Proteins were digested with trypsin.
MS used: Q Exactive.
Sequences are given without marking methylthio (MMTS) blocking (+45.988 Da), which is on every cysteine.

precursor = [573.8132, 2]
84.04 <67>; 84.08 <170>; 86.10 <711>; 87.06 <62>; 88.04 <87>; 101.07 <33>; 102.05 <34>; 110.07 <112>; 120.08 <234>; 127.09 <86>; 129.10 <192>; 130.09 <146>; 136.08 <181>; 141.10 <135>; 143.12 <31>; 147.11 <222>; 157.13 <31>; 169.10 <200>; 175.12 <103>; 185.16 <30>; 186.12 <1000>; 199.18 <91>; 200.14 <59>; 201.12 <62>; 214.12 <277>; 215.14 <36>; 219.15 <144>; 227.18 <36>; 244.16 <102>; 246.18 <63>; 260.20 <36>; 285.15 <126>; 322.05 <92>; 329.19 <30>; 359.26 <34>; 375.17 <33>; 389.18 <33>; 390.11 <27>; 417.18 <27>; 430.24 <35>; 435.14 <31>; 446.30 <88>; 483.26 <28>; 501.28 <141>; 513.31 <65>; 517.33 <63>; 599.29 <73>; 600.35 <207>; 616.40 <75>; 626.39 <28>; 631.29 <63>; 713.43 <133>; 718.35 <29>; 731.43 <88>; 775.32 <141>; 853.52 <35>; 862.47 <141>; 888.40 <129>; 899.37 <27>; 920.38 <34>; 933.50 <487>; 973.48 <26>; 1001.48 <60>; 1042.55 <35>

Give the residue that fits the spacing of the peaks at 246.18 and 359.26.
The match is leucine or isoleucine (L/I): gap 113.08, residue mass 113.08.

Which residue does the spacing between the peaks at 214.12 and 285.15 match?
Taking the difference yields 71.03, in agreement with alanine (A), residue mass 71.04.

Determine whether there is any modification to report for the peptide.
Nope.

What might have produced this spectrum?
NVAMDVASIVK - very strong

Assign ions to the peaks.
84.08 K-NH3 immonium; 86.10 L/I immonium; 87.06 a1; 88.04 D immonium; 129.10 y1-H2O; 130.09 y1-NH3; 147.11 y1; 186.12 a2; 201.12 int(SI); 214.12 b2; 246.18 y2; 285.15 b3; 359.26 y3; 417.18 int(VAMD); 446.30 y4; 517.33 y5; 616.40 y6; 731.43 y7; 862.47 y8; 933.50 y9

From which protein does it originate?
Chromatin structure-remodeling complex protein RSC8 (RSC8, P43609), residues 145 to 155.

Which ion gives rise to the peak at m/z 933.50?
m/z 933.50 is due to y9, that is, the last 9 residues (AMDVASIVK), charge 1+.

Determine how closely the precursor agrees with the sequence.
Taking 573.8130 as the calculated m/z, the error equals +0.4 ppm.

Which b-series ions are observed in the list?
b2 and b3.